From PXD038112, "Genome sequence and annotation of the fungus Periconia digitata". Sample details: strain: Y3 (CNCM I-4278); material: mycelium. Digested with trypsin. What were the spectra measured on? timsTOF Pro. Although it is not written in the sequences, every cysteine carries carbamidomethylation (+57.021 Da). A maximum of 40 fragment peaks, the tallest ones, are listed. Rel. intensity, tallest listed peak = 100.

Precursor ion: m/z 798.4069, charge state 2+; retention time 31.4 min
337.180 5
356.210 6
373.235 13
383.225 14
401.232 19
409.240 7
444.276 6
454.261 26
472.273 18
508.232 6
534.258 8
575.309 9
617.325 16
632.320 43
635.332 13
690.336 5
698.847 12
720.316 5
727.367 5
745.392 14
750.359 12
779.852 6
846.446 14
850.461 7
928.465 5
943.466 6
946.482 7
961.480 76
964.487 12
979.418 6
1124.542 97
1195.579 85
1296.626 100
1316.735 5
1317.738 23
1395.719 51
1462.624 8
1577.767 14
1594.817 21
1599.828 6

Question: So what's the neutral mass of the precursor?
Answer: Take the m/z, subtract 1.00728, multiply what remains by 2, and you get 1594.799 Da.

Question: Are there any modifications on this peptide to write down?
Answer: No, there is none to report.

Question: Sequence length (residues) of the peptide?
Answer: Length: 15 residues.

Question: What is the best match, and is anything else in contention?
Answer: SIVTAYDTLGEEGLK
Reliability: near certain

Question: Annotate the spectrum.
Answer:
b4-H2O	383.225
b4	401.232
a5	444.276
b5-H2O	454.261
b5	472.273
y5	575.309
b6-H2O	617.325
y6	632.320
b6	635.332
y7	745.392
b7	750.359
y8	846.446
y9-H2O	943.466
b9-H2O	946.482
y9	961.480
b9	964.487
y10	1124.542
y11	1195.579
y12	1296.626
y13	1395.719